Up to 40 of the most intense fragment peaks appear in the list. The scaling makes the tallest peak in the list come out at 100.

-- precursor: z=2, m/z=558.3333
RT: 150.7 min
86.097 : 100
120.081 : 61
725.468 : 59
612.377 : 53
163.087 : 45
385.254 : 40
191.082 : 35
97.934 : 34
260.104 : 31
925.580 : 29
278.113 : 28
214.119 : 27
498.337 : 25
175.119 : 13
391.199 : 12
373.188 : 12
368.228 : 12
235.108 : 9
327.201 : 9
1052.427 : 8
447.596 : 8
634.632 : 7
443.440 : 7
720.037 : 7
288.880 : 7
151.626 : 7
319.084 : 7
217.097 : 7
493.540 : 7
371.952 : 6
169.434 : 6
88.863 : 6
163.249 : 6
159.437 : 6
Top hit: (+43.01)-FSLLNLPLR
Certainty: fairly confident, 90%
Mods: carbamylation on the N-terminus; Monoisotopic mass: 1114.6499 Da; Precursor error: +1.9 ppm; Matched intensity: 75%; Cleavages seen: 7 of 8; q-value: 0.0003; Stretches of unproven order: P7-L8
Peak labels: 175.119 -> y1+, 385.254 -> y3+, 498.337 -> y4+, 612.377 -> y5+, 725.468 -> y6+, 925.580 -> y8+, 191.082 -> b1+, 278.113 -> b2+, 391.199 -> b3+, 368.228 -> y3-NH3+, 260.104 -> b2-H2O+, 373.188 -> b3-H2O+, 163.087 -> a1+, 86.097 -> L/I immonium, 120.081 -> F immonium

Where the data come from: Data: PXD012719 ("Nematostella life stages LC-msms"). The sample was taken from Nematostella vectensis. The protease here was trypsin. Precursors were fragmented using HCD; instrument: Q Exactive.